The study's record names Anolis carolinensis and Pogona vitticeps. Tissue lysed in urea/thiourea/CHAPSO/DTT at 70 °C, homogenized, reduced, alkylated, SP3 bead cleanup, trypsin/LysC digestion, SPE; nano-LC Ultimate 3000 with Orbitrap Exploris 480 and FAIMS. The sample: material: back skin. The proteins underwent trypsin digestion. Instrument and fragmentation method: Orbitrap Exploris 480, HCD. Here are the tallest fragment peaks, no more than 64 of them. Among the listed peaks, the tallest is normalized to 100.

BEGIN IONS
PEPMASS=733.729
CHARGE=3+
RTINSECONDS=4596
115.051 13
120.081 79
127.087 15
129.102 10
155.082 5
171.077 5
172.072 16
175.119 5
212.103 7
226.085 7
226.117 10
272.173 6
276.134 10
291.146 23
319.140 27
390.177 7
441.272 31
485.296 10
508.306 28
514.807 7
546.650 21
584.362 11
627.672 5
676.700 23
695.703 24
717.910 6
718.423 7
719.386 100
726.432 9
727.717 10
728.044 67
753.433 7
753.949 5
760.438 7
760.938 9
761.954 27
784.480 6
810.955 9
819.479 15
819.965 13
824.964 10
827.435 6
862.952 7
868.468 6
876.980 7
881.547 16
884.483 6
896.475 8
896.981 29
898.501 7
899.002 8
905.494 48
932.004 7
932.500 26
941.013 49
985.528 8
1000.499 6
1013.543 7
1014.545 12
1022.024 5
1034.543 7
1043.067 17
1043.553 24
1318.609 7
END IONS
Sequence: [Carbamyl]-AGFAGDDAPRAVFPSIVGRPR
Assignment confidence: probable, 90%
Elemental formula: C97H151N31O28 | Calculated monoisotopic mass: 2198.1345 Da | Explained intensity: 67% | Observed mass: 2198.165 Da | Stretches of unproven order: P9-V12, S15-I16, G18-R19
Labelled peaks: 175.12 is y1+ | 272.17 is y2+ | 485.30 is y4+ | 584.36 is y5+ | 784.48 is y7+ | 881.55 is y8+ | 441.27 is y8++ | 514.81 is y9++ | 726.43 is y13++ | 761.95 is y14++ | 819.48 is y15++ | 876.98 is y16++ | 905.49 is y17++ | 941.01 is y18++ | 627.67 is y18+++ | 1014.55 is y19++ | 676.70 is y19+++ | 1043.07 is y20++ | 695.70 is y20+++ | 115.05 is b1+ | 172.07 is b2+ | 319.14 is b3+ | 390.18 is b4+ | 1318.61 is b13+ | 717.91 is y13-NH3++ | 753.43 is y14-NH3++ | 810.96 is y15-NH3++ | 868.47 is y16-NH3++ | 896.48 is y17-H2O++ | 896.98 is y17-NH3++ | 932.00 is y18-H2O++ | 932.50 is y18-NH3++ | 1034.54 is y20-NH3++ | 291.15 is a3+ | 727.72 is precursor-H2O+++ | 728.04 is precursor-NH3+++ | 276.13 is int. GFA | 120.08 is imm. F